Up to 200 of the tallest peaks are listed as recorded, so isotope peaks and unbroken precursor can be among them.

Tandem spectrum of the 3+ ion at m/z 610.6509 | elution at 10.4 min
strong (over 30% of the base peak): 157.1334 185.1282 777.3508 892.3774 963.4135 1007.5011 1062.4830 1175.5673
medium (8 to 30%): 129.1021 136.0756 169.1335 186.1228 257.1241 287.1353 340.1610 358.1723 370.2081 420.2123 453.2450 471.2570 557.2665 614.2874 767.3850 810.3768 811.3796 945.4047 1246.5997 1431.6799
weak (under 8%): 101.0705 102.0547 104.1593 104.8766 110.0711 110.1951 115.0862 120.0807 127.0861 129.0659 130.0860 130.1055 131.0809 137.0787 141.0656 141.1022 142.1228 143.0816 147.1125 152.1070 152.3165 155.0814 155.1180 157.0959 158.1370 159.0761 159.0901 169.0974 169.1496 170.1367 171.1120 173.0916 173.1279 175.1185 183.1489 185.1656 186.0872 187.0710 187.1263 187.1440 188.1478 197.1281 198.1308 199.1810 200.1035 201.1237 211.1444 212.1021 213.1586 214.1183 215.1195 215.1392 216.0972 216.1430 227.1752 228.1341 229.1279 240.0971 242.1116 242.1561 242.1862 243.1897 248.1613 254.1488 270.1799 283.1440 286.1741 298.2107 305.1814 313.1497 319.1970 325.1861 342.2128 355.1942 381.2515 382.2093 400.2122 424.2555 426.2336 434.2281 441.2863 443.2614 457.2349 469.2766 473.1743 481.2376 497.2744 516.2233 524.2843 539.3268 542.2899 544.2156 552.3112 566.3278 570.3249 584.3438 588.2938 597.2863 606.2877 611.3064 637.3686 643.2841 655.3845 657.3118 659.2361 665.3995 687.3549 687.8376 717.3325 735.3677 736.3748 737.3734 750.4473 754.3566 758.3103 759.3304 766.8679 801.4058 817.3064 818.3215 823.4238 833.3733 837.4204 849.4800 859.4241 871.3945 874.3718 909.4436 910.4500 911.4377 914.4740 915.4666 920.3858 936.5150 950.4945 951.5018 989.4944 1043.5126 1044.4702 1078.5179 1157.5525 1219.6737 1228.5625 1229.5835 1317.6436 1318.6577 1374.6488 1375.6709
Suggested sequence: IALTGGAALVADYGHDGTK
Est. probability: 0.99
Could also be: n/a
Modified residues: none
Molecular formula: C80H128N22O27
Mass error: -0.6 ppm
Intensity explained: 55%
Order taken from the database: I1-A2
Fragment assignments:
m/z 147.1125: y1
m/z 248.1613: y2
m/z 305.1814: y3
m/z 420.2123: y4
m/z 557.2665: y5
m/z 614.2874: y6
m/z 777.3508: y7
m/z 892.3774: y8
m/z 963.4135: y9
m/z 1062.4830: y10
m/z 1175.5673: y11
m/z 1246.5997: y12
m/z 1317.6436: y13
m/z 687.8376: y14++
m/z 1431.6799: y15
m/z 766.8679: y16++
m/z 185.1282: b2
m/z 298.2107: b3
m/z 584.3438: b7
m/z 129.1021: y1-H2O
m/z 130.0860: y1-NH3
m/z 874.3718: y8-H2O
m/z 945.4047: y9-H2O
m/z 1044.4702: y10-H2O
m/z 1157.5525: y11-H2O
m/z 1229.5835: y12-NH3
m/z 381.2515: b4-H2O
m/z 566.3278: b7-H2O
m/z 637.3686: b8-H2O
m/z 750.4473: b9-H2O
m/z 157.1334: a2
m/z 915.4666: parent++
m/z 101.0705: internal GA-CO
m/z 115.0862: internal AA-CO
m/z 129.0659: internal GA
m/z 131.0809: internal TG-CO
m/z 141.0656: internal TG-H2O
m/z 143.0816: internal AA
m/z 159.0761: internal TG
m/z 171.1120: internal VA
m/z 185.1656: internal LV-CO
m/z 186.0872: internal GGA
m/z 187.0710: internal AD
m/z 187.1440: internal LT-CO
m/z 197.1281: internal LT-H2O
m/z 200.1035: internal GAA
m/z 213.1586: internal LV
m/z 215.1392: internal LT
m/z 216.0972: internal TGG
m/z 257.1241: internal GGAA
m/z 286.1741: internal ALT
m/z 287.1353: internal TGGA
m/z 473.1743: internal DYGH
m/z 110.0711: imm(H)
m/z 136.0756: imm(Y)
m/z 130.1055: y1-H2O M+1
m/z 137.0787: imm(Y) M+1
m/z 158.1370: a2 M+1
m/z 188.1478: internal LT-CO M+1
m/z 198.1308: internal LT-H2O M+1
m/z 216.1430: internal LT M+1
m/z 1318.6577: y13 M+1

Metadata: The sample: material: cells. The proteins underwent trypsin digestion. The instrument in this experiment was Orbitrap Fusion Lumos.